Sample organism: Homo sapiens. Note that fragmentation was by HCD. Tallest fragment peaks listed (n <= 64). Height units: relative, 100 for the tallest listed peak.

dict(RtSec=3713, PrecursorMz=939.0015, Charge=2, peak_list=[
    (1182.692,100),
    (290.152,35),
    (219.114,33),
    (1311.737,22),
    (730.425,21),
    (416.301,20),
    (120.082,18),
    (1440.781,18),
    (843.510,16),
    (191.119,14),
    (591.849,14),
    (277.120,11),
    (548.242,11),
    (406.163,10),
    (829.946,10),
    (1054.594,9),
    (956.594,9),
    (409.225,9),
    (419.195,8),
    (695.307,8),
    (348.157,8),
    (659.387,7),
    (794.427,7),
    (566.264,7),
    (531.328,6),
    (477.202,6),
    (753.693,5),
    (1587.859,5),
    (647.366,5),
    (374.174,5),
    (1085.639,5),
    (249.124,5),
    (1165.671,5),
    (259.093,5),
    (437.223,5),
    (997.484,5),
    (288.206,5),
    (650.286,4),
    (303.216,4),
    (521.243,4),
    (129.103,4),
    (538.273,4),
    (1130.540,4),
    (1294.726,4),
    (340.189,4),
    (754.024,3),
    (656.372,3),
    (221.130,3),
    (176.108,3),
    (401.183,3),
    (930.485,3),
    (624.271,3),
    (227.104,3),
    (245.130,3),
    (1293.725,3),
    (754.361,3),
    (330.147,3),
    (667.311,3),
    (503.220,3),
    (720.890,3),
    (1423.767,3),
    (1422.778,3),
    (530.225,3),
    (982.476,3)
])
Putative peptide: FAAFEEPELLAQDIRK (99%)
Share of listed intensity explained: 86% | Backbone bonds with an ion: 13 of 15 | Source protein: Epoxide hydrolase 1 (EPHX1, P07099) | Protein positions: 432-447 | Stretches of unproven order: F1-A2, R15-K16
Assignments:
imm(F) 120.082
y(1)-H2O 129.103
a(2) 191.119
b(2) 219.114
internal-EP 227.104
internal-FE-CO 249.124
internal-EE 259.093
internal-FE 277.120
b(3) 290.152
y(2) 303.216
internal-AFE-H2O 330.147
internal-PEL 340.189
internal-AFE 348.157
internal-FEE 406.163
a(4) 409.225
y(3) 416.301
internal-AAFE 419.195
b(4) 437.223
internal-AFEE 477.202
internal-FEEP 503.220
y(4) 531.328
a(5) 538.273
b(5) 566.264
y(10)(2+) 591.849
y(11)-H2O(2+) 647.366
y(11)(2+) 656.372
y(5) 659.387
a(6) 667.311
b(6) 695.307
y(12)(2+) 720.890
y(6) 730.425
y(13)(2+) 794.427
y(14)(2+) 829.946
y(7) 843.510
precursor-NH3(2+) 930.485
y(8) 956.594
y(9) 1085.639
y(10)-NH3 1165.671
y(10) 1182.692
y(11)-H2O 1293.725
y(11)-H2O isotope 1294.726
y(11) 1311.737
y(12)-H2O 1422.778
y(12) 1440.781
y(13) 1587.859